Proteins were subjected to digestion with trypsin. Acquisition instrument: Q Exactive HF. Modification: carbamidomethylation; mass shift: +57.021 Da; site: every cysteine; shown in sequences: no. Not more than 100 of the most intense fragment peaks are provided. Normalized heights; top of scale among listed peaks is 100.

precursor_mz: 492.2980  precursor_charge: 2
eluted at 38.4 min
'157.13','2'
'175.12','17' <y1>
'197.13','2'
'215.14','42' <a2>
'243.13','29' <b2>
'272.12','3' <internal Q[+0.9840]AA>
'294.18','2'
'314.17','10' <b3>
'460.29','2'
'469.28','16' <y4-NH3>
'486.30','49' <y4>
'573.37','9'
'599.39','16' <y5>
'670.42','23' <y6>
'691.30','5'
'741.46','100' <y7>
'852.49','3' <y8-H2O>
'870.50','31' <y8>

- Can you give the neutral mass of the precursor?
  In daltons, 982.581, from (m/z − 1.00728) × 2.

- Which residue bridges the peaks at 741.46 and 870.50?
  The step is 129.04; glutamine (Q) with deamidation has residue mass 129.04 and matches it.

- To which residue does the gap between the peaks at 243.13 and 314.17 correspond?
  Delta = 71.04; match: alanine (A) (residue mass 71.04).

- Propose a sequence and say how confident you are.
  IQ[+0.9840]AALPTLR (99%)

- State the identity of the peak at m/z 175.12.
  The identity of the m/z 175.12 peak is y1: the last residue (R), charge 1+.

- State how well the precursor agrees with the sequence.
  Calculated m/z 492.2978 implies an error of +0.3 ppm.

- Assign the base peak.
  m/z 741.46: y7, the last 7 residues (AALPTLR), charge 1+.